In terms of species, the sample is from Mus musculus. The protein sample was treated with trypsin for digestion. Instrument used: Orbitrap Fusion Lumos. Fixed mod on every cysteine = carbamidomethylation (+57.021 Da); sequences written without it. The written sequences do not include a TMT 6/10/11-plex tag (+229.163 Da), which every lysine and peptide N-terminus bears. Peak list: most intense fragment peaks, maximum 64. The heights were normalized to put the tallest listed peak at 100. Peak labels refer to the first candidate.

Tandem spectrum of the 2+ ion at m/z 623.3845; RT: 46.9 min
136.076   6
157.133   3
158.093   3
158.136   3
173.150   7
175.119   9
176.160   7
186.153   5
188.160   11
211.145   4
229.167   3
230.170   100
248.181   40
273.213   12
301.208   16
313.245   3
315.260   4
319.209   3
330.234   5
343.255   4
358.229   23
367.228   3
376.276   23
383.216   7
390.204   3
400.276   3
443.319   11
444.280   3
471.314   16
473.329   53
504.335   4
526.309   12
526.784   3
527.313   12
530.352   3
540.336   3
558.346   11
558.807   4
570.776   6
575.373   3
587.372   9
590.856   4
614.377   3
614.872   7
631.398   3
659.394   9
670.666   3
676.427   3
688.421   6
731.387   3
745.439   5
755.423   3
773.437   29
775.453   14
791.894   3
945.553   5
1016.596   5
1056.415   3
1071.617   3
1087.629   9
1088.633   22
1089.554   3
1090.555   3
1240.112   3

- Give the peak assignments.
  y1 +K = 376.276, y2 +P = 473.329, y3 +N = 587.372, y4 +T = 688.421, y5 +S = 775.453, y7 +GI = 945.553, b1 +A = 301.208, b2 +G = 358.229, b3 +I = 471.314, b4 +S = 558.346, b5 +T = 659.394, b6 +N = 773.437, b4-H2O = 540.336, b6-H2O = 755.423, a1 = 273.213, a2 = 330.234, a3 = 443.319, a4 = 530.352, a5 = 631.398, a6 = 745.439, p-H2O++ = 614.377, p-NH3++ = 614.872, tag ion = 230.170

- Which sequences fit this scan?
  AGISTNPK
Conf.: 99%

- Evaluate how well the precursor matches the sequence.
  The calculated m/z is 623.3820, so the error is +4.0 ppm.